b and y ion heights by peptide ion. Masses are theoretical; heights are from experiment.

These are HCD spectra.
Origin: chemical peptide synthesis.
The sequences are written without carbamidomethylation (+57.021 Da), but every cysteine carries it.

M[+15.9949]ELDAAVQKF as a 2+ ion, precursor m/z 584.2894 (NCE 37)
166.09 / 11.6 "y(1)"
277.09 / 79.8 "b(2)"
294.18 / 100.0 "y(2)"
390.17 / 48.2 "b(3)"
422.24 / 27.0 "y(3)"
505.20 / 19.7 "b(4)"
521.31 / 16.7 "y(4)"
576.23 / 11.2 "b(5)"
592.35 / 12.8 "y(5)"
647.27 / 15.1 "b(6)"
663.38 / 15.2 "y(6)"
746.34 / 2.3 "b(7)"
778.41 / 19.8 "y(7)"
891.49 / 11.4 "y(8)"
1020.54 / 2.8 "y(9)"

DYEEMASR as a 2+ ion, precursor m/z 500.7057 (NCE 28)
175.12 / 3.6 "y(1)"
232.62 / 1.9 "y(4)(2+)"
262.15 / 10.7 "y(2)"
279.10 / 32.3 "b(2)"
333.19 / 20.9 "y(3)"
361.66 / 0.7 "y(6)(2+)"
408.14 / 9.9 "b(3)"
464.23 / 34.5 "y(4)"
537.18 / 5.3 "b(4)"
593.27 / 60.3 "y(5)"
668.22 / 0.5 "b(5)"
722.31 / 100.0 "y(6)"

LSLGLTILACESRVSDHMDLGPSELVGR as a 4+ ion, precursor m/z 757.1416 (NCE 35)
175.12 / 21.3 "y(1)"
201.12 / 60.0 "b(2)"
232.14 / 9.7 "y(2)"
331.21 / 6.1 "y(3)"
371.23 / 19.2 "b(4)"
379.21 / 9.4 "y(7)(2+)"
444.29 / 23.5 "y(4)"
484.31 / 2.9 "b(5)"
573.34 / 7.2 "y(5)"
655.83 / 7.3 "y(12)(2+)"
660.37 / 9.7 "y(6)"
739.01 / 6.0 "y(20)(3+)"
757.42 / 60.9 "y(7)"
757.42 / 60.9 "b(14)(2+)"
776.71 / 9.6 "y(21)(3+)"
814.44 / 100.0 "y(8)"
818.41 / 2.0 "b(23)(3+)"
848.08 / 9.0 "y(23)(3+)"
884.44 / 6.9 "y(16)(2+)"
885.78 / 2.3 "y(24)(3+)"
899.12 / 2.1 "b(25)(3+)"
904.79 / 3.2 "y(25)(3+)"
926.98 / 1.9 "b(17)(2+)"
927.53 / 90.3 "y(9)"
927.96 / 17.0 "y(17)(2+)"
942.48 / 3.3 "y(26)(3+)"
992.48 / 10.4 "y(18)(2+)"
992.50 / 10.4 "b(18)(2+)"
1042.55 / 47.6 "y(10)"
1072.50 / 26.0 "y(19)(2+)"
1108.02 / 58.0 "y(20)(2+)"
1164.56 / 61.9 "y(21)(2+)"
1173.59 / 22.3 "y(11)"
1183.60 / 6.1 "b(22)(2+)"
1221.10 / 14.6 "y(22)(2+)"
1271.62 / 10.6 "y(23)(2+)"
1310.65 / 31.4 "y(12)"
1356.68 / 2.8 "y(25)(2+)"
1512.71 / 2.3 "y(14)"

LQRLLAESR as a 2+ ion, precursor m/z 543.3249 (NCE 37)
175.12 / 28.0 "y(1)"
242.15 / 13.2 "b(2)"
256.17 / 0.4 "b(4)(2+)"
262.15 / 100.0 "y(2)"
312.71 / 0.5 "b(5)(2+)"
391.19 / 5.8 "y(3)"
398.25 / 13.8 "b(3)"
412.75 / 0.5 "b(7)(2+)"
422.75 / 6.9 "y(7)(2+)"
456.27 / 0.4 "b(8)(2+)"
462.23 / 18.8 "y(4)"
486.78 / 6.0 "y(8)(2+)"
511.34 / 5.4 "b(4)"
575.31 / 22.9 "y(5)"
624.42 / 9.9 "b(5)"
688.40 / 32.0 "y(6)"
695.46 / 15.6 "b(6)"
824.50 / 46.0 "b(7)"
844.50 / 0.8 "y(7)"
911.53 / 6.2 "b(8)"

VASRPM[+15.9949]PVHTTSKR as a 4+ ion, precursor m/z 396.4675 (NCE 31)
171.11 / 10.9 "b(2)"
175.12 / 18.4 "y(1)"
296.67 / 5.6 "y(5)(2+)"
365.20 / 24.9 "y(6)(2+)"
390.25 / 9.4 "y(3)"
471.59 / 43.0 "y(12)(3+)"
491.29 / 23.8 "y(4)"
495.26 / 100.0 "y(13)(3+)"
496.26 / 10.2 "b(9)(2+)"
592.34 / 43.2 "y(5)"
729.40 / 32.6 "y(6)"
755.39 / 9.1 "b(7)"